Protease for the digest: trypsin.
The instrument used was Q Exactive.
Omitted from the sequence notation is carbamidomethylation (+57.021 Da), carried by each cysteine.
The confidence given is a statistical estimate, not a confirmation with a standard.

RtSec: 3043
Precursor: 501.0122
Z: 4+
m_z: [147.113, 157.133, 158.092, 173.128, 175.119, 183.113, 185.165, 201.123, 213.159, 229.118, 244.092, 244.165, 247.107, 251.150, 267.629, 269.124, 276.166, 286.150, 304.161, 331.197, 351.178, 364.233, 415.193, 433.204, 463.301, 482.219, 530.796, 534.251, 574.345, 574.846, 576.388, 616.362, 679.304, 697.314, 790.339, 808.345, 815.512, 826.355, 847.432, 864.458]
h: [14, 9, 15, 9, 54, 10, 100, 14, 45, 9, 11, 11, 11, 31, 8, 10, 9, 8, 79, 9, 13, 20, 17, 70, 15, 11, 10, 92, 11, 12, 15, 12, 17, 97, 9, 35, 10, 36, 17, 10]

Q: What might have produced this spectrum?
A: VILHLKEDQVEYTEER [0.99]

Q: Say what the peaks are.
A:
a2 185.165
y5 697.314
y4 534.251
y2 304.161
y3 433.204
y1 175.119
b2 213.159
y6 826.355
y6-H2O 808.345
int. LH 251.150
int. ILH 364.233
y3-H2O 415.193
y5-H2O 679.304
b4 463.301
b5 576.388
y1-NH3 158.092
int. VE-CO 201.123
int. DQ 244.092
b7-H2O 815.512
int. VE 229.118
y4(2+) 267.629
y2-H2O 286.150

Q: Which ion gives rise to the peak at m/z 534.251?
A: The peak at m/z 534.251 belongs to y4, i.e. the last 4 residues (TEER), charge 1+.